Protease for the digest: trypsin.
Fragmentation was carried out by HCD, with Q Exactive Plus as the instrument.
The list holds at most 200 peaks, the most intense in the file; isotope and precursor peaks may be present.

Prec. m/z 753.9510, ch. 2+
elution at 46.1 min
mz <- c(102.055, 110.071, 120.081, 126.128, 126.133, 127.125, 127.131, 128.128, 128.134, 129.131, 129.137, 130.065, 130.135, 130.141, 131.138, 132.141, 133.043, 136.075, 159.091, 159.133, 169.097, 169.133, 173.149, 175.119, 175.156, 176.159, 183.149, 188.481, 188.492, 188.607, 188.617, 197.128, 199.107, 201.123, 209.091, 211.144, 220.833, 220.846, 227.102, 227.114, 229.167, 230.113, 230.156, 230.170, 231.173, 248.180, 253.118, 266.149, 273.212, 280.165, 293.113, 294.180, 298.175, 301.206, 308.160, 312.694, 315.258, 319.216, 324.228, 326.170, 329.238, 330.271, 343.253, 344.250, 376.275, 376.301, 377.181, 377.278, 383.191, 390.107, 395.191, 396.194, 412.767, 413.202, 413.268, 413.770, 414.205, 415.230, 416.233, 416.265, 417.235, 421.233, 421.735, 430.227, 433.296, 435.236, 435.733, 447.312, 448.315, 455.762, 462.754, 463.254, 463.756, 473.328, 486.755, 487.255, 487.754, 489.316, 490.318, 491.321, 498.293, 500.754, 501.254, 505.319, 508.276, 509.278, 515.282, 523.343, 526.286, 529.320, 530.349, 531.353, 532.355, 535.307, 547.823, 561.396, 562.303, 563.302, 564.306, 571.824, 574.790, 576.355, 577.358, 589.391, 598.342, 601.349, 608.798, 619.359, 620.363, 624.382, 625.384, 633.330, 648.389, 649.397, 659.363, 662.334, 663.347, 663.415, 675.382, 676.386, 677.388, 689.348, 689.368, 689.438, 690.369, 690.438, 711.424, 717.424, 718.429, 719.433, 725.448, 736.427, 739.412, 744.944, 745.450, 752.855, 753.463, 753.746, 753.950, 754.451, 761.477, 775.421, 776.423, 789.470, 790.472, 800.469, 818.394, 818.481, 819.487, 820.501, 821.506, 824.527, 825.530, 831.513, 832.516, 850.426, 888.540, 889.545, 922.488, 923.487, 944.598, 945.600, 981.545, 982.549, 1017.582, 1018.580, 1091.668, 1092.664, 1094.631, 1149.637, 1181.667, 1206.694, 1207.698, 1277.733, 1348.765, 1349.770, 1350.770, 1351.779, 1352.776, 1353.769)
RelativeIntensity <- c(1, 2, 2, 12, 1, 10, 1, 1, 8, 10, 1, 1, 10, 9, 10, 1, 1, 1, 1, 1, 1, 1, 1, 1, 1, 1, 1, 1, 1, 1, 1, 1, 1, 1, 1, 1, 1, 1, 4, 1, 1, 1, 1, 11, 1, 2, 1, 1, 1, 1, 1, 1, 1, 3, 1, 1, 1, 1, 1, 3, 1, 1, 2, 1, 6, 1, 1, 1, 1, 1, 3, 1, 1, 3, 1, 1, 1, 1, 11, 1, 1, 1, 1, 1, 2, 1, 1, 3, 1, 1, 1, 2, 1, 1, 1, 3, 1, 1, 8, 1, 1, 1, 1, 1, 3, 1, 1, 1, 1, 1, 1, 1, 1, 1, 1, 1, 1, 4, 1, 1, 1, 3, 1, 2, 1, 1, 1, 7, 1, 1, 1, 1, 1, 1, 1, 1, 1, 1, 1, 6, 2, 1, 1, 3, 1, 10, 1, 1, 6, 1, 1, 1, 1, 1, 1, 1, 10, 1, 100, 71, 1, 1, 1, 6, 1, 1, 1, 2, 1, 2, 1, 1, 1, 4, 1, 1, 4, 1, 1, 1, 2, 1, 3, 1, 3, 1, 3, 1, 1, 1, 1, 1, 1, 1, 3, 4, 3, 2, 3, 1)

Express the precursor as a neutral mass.
The neutral mass is 1505.887 Da, from (m/z − 1.00728) × 2.

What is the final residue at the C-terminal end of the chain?
Lysine (K).

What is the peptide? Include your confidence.
[TMT6plex]-ADFLLVEGGK[TMT6plex], probability 0.99

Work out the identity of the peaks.
immonium E (102.06); immonium F (120.08); reporter (126.13); reporter (126.13); reporter (127.13); reporter (127.13); reporter (128.13); reporter (128.13); reporter (129.13); reporter (129.14); reporter (130.14); reporter (130.14); reporter (131.14); reporter isotope (132.14); intact tag (230.17); intact tag isotope (231.17); a1 (273.21); b1 (301.21); y1 (376.28); y1 isotope (377.28); b2 (416.23); b2 isotope (417.24); y2 (433.30); y3 (490.32); y3 isotope (491.32); a3 (535.31); b3 (563.30); b3 isotope (564.31); y4-H2O (601.35); y4 (619.36); y4 isotope (620.36); a4 (648.39); a4 isotope (649.40); b4 (676.39); b4 isotope (677.39); y5 (718.43); y5 isotope (719.43); p-H2O++ (744.94); p-H2O++ isotope (745.45); p++ (753.95); p++ isotope (754.45); a5 (761.48); b5 (789.47); b5 isotope (790.47); y6 (831.51); y6 isotope (832.52); b6 (888.54); b6 isotope (889.55); y7 (944.60); y7 isotope (945.60); b7 (1017.58); b7 isotope (1018.58); y8 (1091.67); y8 isotope (1092.66); y9 (1206.69); y9 isotope (1207.70)

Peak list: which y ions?
y1, y2, y3, y4, y5, y6, y7, y8 and y9.

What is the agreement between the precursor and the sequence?
Theory gives m/z 753.9502; the error is then +1.0 ppm.

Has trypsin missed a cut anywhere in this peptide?
Missed cleavages: none.